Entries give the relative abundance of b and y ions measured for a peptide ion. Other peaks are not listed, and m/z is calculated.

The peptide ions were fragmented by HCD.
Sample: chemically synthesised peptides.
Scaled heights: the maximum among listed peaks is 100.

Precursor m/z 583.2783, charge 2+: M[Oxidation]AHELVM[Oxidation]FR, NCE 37
175.119;27 (y1),
219.080;11 (b2),
322.187;17 (y2),
349.171;1 (b6^2),
356.139;30 (b3),
469.223;14 (y3),
474.242;100 (y7^2),
485.181;25 (b4),
509.761;19 (y8^2),
568.291;27 (y4),
598.265;16 (b5),
681.375;59 (y5),
697.334;9 (b6),
810.418;81 (y6),
844.369;2 (b7),
947.477;16 (y7),
1018.514;2 (y8)

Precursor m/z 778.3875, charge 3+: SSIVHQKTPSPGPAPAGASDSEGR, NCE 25
232.140;8 (y2),
288.155;13 (b3),
387.224;6 (b4),
448.215;12 (y4),
473.715;57 (y10^2),
524.283;22 (b5),
533.288;8 (b10^2),
557.760;20 (y12^2),
610.325;16 (b12^2),
634.797;96 (y14^2),
652.341;12 (b6),
658.852;6 (b13^2),
678.313;4 (y15^2),
694.370;95 (b14^2),
726.839;22 (y16^2),
742.896;6 (b15^2),
777.363;11 (y17^2),
806.926;4 (b17^2),
841.411;23 (y18^2),
849.370;11 (y9),
881.484;10 (b8),
905.440;19 (y19^2),
943.474;8 (b20^2),
946.422;100 (y10),
973.969;43 (y20^2),
1017.460;7 (y11),
1023.504;6 (y21^2),
1051.511;6 (b22^2),
1065.569;24 (b10),
1114.512;11 (y12),
1171.534;8 (y13),
1219.643;6 (b12),
1387.733;11 (b14)

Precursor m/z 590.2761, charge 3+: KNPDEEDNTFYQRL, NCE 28
132.102;2 (y1),
208.634;1 (y3^2),
243.145;8 (b2),
288.203;10 (y2),
290.166;7 (y4^2),
292.637;1 (b5^2),
340.198;1 (b3),
357.159;1 (b6^2),
363.700;9 (y5^2),
414.224;2 (y6^2),
414.672;2 (b7^2),
416.262;28 (y3),
455.225;4 (b4),
471.246;1 (y7^2),
471.694;2 (b8^2),
522.217;17 (b9^2),
579.325;100 (y4),
584.267;33 (b5),
595.752;1 (b10^2),
713.310;8 (b6),
726.393;49 (y5),
763.842;1 (y12^2),
819.363;2 (b13^2),
827.441;10 (y6),
828.337;11 (b7),
941.484;2 (y7),
942.380;12 (b8),
1043.428;10 (b9),
1056.511;1 (y8),
1190.496;2 (b10)

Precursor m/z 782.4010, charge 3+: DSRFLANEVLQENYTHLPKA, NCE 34
218.150;17 (y2),
283.176;2 (y5^2),
315.203;52 (y3),
345.682;2 (b6^2),
359.167;6 (b3),
402.704;7 (b7^2),
415.232;2 (y7^2),
428.287;11 (y4),
467.225;32 (b8^2),
472.253;3 (y8^2),
506.236;4 (b4),
516.759;6 (b9^2),
565.346;9 (y5),
573.301;2 (b10^2),
600.804;3 (y10^2),
619.320;15 (b5),
657.346;5 (y11^2),
666.393;10 (y6),
690.357;25 (b6),
701.852;1 (b12^2),
804.400;39 (b7),
829.457;6 (y7),
840.405;4 (b14^2),
933.442;100 (b8),
943.500;10 (y8),
959.458;2 (b16^2),
1016.000;2 (b17^2),
1032.511;45 (b9),
1072.542;12 (y9),
1128.574;2 (b19^2),
1145.595;18 (b10),
1200.601;9 (y10),
1273.654;4 (b11),
1313.685;6 (y11)

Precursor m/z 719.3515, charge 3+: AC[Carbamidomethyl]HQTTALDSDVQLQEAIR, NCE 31
175.119;33 (y1),
232.075;1 (b2),
288.203;16 (y2),
308.674;2 (y5^2),
350.148;2 (b6^2),
359.240;26 (y3),
365.216;1 (y6^2),
369.134;8 (b3),
385.666;6 (b7^2),
429.246;2 (y7^2),
442.208;6 (b8^2),
478.780;2 (y8^2),
488.283;42 (y4),
497.193;16 (b4),
499.722;17 (b9^2),
543.238;5 (b10^2),
598.240;14 (b5),
600.751;25 (b11^2),
616.341;86 (y5),
650.285;5 (b12^2),
699.288;16 (b6),
714.315;2 (b13^2),
729.425;100 (y6),
770.325;42 (b7),
770.857;2 (b14^2),
857.484;95 (y7),
883.409;28 (b8),
956.552;21 (y8),
998.436;14 (b9),
1071.579;11 (y9),
1085.468;4 (b10),
1158.611;9 (y10),
1200.495;31 (b11),
1273.638;9 (y11),
1299.563;8 (b12),
1386.722;1 (y12),
1427.622;3 (b13),
1540.706;1 (b14)

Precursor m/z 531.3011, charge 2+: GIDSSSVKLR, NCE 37
171.113;27 (b2),
175.119;17 (y1),
286.140;13 (b3),
288.203;9 (y2),
301.703;4 (y5^2),
345.219;8 (y6^2),
373.172;2 (b4),
388.735;15 (y7^2),
416.298;16 (y3),
446.248;15 (y8^2),
502.790;2 (y9^2),
515.366;13 (y4),
602.398;30 (y5),
689.430;35 (y6),
776.462;49 (y7),
887.483;1 (b9),
891.489;100 (y8)

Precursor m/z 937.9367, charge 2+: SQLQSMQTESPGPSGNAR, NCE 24
216.098;24 (b2),
329.182;16 (b3),
417.220;6 (y4),
457.241;13 (b4),
544.273;6 (b5),
601.305;10 (y6),
658.327;8 (y7),
675.313;12 (b6),
755.379;100 (y8),
773.849;10 (y15^2),
803.372;9 (b7),
830.391;17 (y16^2),
842.411;49 (y9),
904.419;6 (b8),
971.454;22 (y10),
1033.462;11 (b9),
1072.502;45 (y11),
1120.494;12 (b10),
1200.560;31 (y12),
1331.601;23 (y13),
1418.633;38 (y14),
1546.691;15 (y15)

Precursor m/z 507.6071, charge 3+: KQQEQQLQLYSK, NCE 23
147.113;6 (y1),
234.145;20 (y2),
255.650;2 (y4^2),
257.161;5 (b2),
257.635;4 (b4^2),
319.679;6 (y5^2),
321.664;28 (b5^2),
376.221;13 (y6^2),
385.219;14 (b3),
385.693;43 (b6^2),
397.208;28 (y3),
440.250;4 (y7^2),
442.235;19 (b7^2),
504.280;3 (y8^2),
506.265;8 (b8^2),
510.292;56 (y4),
514.262;24 (b4),
562.807;6 (b9^2),
632.830;2 (y10^2),
638.351;100 (y5),
642.321;26 (b5),
644.338;3 (b10^2),
687.854;2 (b11^2),
751.435;64 (y6),
770.379;48 (b6),
879.493;22 (y7),
883.463;8 (b7),
1011.522;3 (b8),
1124.606;1 (b9)

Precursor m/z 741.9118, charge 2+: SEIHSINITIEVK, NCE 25
147.113;12 (y1),
217.082;9 (b2),
246.181;33 (y2),
375.224;8 (y3),
467.225;47 (b4),
554.257;28 (b5),
577.332;100 (y10^2),
589.356;14 (y5),
619.325;15 (b11^2),
633.874;64 (y11^2),
667.341;10 (b6),
816.483;12 (y7),
894.468;30 (b8),
929.567;32 (y8),
995.516;8 (b9),
1016.599;73 (y9),
1153.658;14 (y10),
1237.642;23 (b11)